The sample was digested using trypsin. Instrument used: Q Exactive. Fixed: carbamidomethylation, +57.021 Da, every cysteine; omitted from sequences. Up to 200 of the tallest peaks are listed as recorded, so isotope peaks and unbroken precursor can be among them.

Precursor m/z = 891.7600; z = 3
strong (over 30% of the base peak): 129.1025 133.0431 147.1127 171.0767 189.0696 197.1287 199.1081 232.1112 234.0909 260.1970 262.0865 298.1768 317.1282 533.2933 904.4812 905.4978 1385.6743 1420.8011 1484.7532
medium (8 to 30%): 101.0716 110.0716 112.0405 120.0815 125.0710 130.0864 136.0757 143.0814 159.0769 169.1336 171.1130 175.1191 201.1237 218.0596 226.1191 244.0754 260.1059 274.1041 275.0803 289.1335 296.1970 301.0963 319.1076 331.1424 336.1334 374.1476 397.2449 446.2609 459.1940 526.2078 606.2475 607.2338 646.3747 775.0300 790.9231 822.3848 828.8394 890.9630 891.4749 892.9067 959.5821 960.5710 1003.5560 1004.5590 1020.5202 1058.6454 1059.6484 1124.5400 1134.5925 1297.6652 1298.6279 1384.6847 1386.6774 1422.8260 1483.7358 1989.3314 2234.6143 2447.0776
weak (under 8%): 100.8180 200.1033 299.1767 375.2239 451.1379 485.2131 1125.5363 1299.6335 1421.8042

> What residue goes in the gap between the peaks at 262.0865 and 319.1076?
The difference is 57.0211, which corresponds to glycine (G), residue mass 57.0215.

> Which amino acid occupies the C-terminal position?
Lysine (K).

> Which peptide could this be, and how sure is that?
CTGCGVCVAQCPQHVLSLISADLK
Chance of being right: 0.99

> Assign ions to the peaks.
101.0716: immonium Q; 110.0716: immonium H; 129.1025: y1-H2O; 130.0864: y1-NH3; 133.0431: a1; 147.1127: y1; 234.0909: a2; 244.0754: b2-H2O; 260.1970: y2; 262.0865: b2; 274.1041: internal SAD; 275.0803: internal GCG; 301.0963: b3-H2O; 317.1282: internal CGV; 319.1076: b3; 331.1424: internal CVA; 374.1476: internal GCGV; 375.2239: y3; 446.2609: y4; 533.2933: y5; 646.3747: y6; 790.9231: y14++; 959.5821: y9; 1058.6454: y10; 1059.6484: y10 iso1
Looks chimeric with: TPVVSYMVPIYNIER, charge 2, m/z 890.97; its peaks: 175.1191: y1; 199.1081: b2; 298.1768: b3; 397.2449: b4; 1003.5560: y8; 1134.5925: y9; 1297.6652: y10; 1384.6847: y11